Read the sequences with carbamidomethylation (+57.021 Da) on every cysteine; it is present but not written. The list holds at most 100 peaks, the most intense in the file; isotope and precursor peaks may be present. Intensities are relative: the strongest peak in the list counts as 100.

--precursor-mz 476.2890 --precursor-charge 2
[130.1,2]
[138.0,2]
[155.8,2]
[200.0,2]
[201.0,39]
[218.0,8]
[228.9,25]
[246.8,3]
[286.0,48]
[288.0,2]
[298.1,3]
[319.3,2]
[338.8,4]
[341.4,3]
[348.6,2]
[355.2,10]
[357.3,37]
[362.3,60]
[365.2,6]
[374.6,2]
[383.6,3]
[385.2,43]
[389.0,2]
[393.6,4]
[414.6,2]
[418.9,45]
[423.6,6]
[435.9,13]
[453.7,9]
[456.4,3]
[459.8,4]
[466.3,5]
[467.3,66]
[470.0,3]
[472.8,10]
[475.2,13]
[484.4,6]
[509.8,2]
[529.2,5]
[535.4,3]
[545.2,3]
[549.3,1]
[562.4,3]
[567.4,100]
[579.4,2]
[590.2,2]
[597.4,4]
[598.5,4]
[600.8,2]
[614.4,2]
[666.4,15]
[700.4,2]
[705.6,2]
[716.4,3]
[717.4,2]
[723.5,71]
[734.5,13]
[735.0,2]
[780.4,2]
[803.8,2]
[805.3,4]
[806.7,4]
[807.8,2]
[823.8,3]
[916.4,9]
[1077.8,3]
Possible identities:
1. DLGVVLHAK: very high, 99%
PTMs: none
Formula: C43H74N12O12
Calculated mass: 950.5549 Da
Error: +9.0 ppm
Share of listed intensity explained: 74%
From protein: CO-methylating acetyl-CoA synthase (cdhC, A0A975BGZ4)
Organism: Desulfonema magnum
Order not shown by the fragments: none
What each peak is: [(201.0, "a(2)"), (218.0, "y(2)"), (228.9, "b(2)"), (286.0, "b(3)"), (355.2, "y(3)"), (362.3, "y(7)++"), (385.2, "b(4)"), (418.9, "y(8)++"), (456.4, "a(5)"), (466.3, "b(5)-H2O"), (467.3, "parent-H2O++"), (484.4, "b(5)"), (567.4, "y(5)"), (597.4, "b(6)"), (666.4, "y(6)"), (716.4, "b(7)-H2O"), (723.5, "y(7)"), (734.5, "b(7)"), (805.3, "b(8)")]

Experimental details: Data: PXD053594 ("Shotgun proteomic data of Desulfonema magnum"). Sampled organism(s): Desulfonema magnum str. Montpellier. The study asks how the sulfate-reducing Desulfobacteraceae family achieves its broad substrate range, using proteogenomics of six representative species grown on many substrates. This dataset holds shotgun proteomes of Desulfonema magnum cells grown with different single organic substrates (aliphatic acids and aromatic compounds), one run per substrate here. Proteins were subjected to digestion with trypsin. These spectra were measured on Bruker Daltonics amaZon series. Fragments were measured at unit resolution, so match them within 0.5 m/z.